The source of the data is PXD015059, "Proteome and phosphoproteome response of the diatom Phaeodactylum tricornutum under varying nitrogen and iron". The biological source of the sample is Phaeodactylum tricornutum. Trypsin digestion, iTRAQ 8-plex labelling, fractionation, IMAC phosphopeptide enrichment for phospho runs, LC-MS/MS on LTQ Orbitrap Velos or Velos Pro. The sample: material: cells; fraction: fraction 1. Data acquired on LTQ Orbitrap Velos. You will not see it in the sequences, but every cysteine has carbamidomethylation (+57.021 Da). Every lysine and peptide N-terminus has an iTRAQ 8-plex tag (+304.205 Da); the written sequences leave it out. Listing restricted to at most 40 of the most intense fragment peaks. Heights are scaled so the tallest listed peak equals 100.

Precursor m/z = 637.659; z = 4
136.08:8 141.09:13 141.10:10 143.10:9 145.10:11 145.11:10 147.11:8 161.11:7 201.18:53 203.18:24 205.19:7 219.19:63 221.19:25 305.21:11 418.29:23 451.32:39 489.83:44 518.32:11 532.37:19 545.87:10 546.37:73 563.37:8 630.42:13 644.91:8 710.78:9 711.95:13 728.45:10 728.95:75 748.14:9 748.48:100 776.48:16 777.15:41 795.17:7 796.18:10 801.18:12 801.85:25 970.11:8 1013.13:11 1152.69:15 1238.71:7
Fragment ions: y1+ +K at 451.32, y4++ +IEK at 563.37, y5++ +Y at 644.91, y7++ +PA at 728.95, y10+++ +QKL at 710.78, b1+ +L at 418.29, b3++ +QK at 489.83, b6++ +LPA at 630.42, b7++ +Y at 711.95, Y immonium at 136.08, intact tag at 305.21
Ranking:
* LQKLPAYIEKK (near certain, 99%)
Modified residues: only the fixed ones
Molecular formula: C91[13C]28H203N27[15N]4O28
Monoisotopic mass: 2546.6235 Da
Order not shown by the fragments: Q2-K3, P5-A6, I8-K10